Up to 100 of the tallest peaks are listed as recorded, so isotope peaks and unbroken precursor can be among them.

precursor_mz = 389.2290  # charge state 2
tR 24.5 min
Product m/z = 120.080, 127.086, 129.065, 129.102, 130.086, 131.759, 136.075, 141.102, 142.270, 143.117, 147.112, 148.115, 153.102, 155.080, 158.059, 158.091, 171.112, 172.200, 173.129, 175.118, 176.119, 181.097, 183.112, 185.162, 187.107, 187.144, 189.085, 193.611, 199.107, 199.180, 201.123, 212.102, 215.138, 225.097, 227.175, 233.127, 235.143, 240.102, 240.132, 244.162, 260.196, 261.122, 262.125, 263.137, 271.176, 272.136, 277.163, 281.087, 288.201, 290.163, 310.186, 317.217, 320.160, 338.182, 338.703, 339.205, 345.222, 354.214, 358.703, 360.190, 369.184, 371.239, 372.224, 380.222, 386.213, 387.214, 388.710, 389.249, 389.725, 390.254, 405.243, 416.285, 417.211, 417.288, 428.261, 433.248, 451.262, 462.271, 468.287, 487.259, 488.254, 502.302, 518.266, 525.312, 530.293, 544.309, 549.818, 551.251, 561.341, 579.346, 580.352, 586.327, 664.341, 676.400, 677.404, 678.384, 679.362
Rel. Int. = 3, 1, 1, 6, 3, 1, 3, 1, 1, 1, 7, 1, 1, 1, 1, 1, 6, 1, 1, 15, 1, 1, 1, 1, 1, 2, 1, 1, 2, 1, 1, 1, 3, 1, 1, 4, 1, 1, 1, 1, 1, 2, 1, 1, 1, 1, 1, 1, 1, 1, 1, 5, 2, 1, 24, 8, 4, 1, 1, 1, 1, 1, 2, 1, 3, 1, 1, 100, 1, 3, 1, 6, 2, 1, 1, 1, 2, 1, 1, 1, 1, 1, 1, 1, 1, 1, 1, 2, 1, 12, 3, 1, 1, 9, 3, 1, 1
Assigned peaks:
147.112 y1
260.196 y2
317.217 y3
416.285 y4
579.346 y5
676.400 y6
338.703 y6++
199.107 b2
129.102 y1-H2O
130.086 y1-NH3
181.097 b2-H2O
171.112 a2
380.222 parent-H2O++
233.127 internal-PY-CO
235.143 internal-YV-CO
261.122 internal-PY
263.137 internal-YV
320.160 internal-YVG
360.190 internal-PYV
417.211 internal-PYVG
530.293 internal-PYVGL
136.075 immonium Y
148.115 y1 isotope
262.125 internal-PY isotope
339.205 y6++ isotope
417.288 y4 isotope
580.352 y5 isotope
677.404 y6 isotope
Suggested sequence: TPYVGLK [very strong, 99%]
Chemical formula: C37H60N8O10
Theoretical neutral mass: 776.4432 Da
Intensity explained: 40%
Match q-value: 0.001
Source protein: DEP domain-containing protein (depd-5, A0ACB1G5X2)
Location: 1335-1341
Order not fixed by the main ion series: none

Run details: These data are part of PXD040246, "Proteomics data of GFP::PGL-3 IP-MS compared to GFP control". Derived from Caenorhabditis elegans. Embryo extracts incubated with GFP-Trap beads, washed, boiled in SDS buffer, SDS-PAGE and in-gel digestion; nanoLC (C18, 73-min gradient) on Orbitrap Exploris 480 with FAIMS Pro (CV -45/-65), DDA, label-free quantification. The proteins underwent trypsin digestion. Acquisition details: instrument Orbitrap Exploris 480, fragmentation HCD.